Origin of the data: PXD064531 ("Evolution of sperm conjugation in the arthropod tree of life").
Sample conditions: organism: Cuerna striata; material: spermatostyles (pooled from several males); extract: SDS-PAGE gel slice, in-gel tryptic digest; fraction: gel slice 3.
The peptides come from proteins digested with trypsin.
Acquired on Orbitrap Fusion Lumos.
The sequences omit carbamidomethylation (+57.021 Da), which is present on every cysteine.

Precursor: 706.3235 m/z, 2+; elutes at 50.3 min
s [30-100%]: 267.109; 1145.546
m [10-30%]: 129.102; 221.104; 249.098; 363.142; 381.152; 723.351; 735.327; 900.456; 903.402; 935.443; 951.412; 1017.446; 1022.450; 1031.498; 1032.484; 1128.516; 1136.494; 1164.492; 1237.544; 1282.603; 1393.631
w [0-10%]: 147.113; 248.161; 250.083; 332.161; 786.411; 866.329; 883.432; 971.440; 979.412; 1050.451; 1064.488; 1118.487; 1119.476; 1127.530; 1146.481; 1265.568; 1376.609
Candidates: unassigned